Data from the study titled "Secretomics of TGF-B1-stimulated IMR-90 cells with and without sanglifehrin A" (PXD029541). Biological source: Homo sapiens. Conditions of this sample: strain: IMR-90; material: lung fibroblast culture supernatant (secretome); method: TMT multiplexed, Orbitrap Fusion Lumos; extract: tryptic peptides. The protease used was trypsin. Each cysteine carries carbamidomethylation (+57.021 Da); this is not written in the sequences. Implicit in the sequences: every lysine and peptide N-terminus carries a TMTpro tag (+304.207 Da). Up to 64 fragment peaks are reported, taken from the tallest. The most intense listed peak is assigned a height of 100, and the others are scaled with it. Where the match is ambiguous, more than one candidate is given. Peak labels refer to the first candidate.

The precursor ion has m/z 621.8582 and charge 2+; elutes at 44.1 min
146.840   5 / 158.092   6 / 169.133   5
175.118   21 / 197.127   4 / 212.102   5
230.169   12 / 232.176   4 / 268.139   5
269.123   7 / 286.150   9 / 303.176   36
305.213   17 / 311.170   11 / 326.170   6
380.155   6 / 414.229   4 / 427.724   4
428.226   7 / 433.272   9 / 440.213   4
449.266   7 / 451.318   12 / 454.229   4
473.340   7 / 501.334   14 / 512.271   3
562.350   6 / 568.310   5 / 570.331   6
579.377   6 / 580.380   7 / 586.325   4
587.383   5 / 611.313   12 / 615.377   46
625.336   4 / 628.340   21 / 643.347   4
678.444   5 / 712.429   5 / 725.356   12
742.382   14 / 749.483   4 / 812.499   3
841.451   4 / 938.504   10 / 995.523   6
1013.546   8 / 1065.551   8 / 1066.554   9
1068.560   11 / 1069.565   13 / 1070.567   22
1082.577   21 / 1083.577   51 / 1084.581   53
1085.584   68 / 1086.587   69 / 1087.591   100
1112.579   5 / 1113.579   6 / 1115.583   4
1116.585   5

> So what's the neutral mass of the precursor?
It is 1241.702 Da, since (m/z − 1.00728) × 2 gives that value.

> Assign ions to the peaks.
175.118 = y1 +R, 303.176 = y2 +Q, 628.340 = y5 +PVE, 742.382 = y6 +N, 841.451 = y7 +V, 501.334 = b2 +PV, 615.377 = b3 +N, 712.429 = b4 +P, 158.092 = y1-NH3, 286.150 = y2-NH3, 611.313 = y5-NH3, 725.356 = y6-NH3, 473.340 = a2, 587.383 = a3, 311.170 = internal-VNP, 326.170 = internal-PVE, 440.213 = internal-NPVE, 454.229 = internal-PVEQ, 305.213 = whole tag

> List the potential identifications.
#1 PVNPVEQR (confidence 0.99)

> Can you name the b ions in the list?
b2, b3 and b4.

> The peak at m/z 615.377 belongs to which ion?
The ion b3 accounts for m/z 615.377: the first 3 residues (PVN), charge 1+.

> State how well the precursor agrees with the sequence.
The theoretical value, m/z 621.8599, yields a relative error of -2.8 ppm.

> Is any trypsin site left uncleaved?
There are none.